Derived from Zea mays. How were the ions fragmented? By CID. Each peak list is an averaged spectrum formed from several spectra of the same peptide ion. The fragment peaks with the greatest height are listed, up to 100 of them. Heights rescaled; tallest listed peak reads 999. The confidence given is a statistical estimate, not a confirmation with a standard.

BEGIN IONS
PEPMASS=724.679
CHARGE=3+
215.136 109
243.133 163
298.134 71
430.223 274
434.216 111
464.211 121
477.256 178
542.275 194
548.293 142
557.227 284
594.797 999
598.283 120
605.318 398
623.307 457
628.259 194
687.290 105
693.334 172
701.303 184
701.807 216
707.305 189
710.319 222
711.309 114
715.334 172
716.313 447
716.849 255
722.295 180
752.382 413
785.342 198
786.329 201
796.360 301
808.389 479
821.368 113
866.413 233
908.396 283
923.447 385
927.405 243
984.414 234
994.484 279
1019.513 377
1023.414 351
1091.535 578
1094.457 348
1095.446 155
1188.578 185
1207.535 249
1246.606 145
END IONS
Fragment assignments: 298.134 [b3]; 477.256 [y5]; 548.293 [y6]; 557.227 [b5]; 594.797 [y13++]; 605.318 [y7]; 623.307 [y14++]; 707.305 [b7-H2O]; 715.334 [y16-H2O++]; 752.382 [y8]; 796.360 [b8]; 808.389 [y18++]; 866.413 [y9]; 923.447 [y10]; 927.405 [b9]; 984.414 [b10]; 994.484 [y11]; 1091.535 [y12]; 1188.578 [y13]
Leading candidate: AEPMQPAAMGPPAGNFGASATAK (99%)
Mods: none | Theoretical neutral mass: 2171.0140 Da | Order taken from the database: A1-P3, M4-Q5, P6-A8, S19-K23